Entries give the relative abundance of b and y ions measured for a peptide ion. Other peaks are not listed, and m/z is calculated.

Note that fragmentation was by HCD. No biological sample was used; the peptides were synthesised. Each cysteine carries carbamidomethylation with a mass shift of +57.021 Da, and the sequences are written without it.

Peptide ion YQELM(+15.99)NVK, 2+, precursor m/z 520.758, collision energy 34
147.113 29 y1
246.181 8 y2
292.129 57 b2
310.675 7 y5++
360.224 24 y3
421.172 11 b3
507.260 25 y4
620.344 41 y5
749.386 100 y6
877.445 17 y7

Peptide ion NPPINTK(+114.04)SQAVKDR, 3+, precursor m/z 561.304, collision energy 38
175.119 44 y1
212.103 15 b2
290.146 22 y2
309.156 8 b3
418.241 49 y3
517.309 31 y4
523.291 28 y8++
573.815 12 y9++
588.346 49 y5
630.836 34 y10++
687.378 15 y11++
716.405 25 y6
735.905 63 y12++
784.431 33 y13++
803.437 100 y7
1045.575 18 y8
1146.623 21 y9
1260.666 31 y10

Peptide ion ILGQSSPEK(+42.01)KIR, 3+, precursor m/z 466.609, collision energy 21
227.175 10 b2
493.785 2 y8++
557.814 2 y9++
586.320 100 b6
642.867 30 y11++

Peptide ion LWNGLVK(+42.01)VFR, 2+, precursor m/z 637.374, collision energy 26
175.119 4 y1
300.171 39 b2
322.187 9 y2
414.214 6 b3
421.256 7 y3
471.235 6 b4
580.832 8 y9++
584.319 2 b5
591.361 20 y4
690.430 31 y5
803.514 8 y6
853.493 2 b7
860.535 36 y7
974.578 100 y8
1160.657 2 y9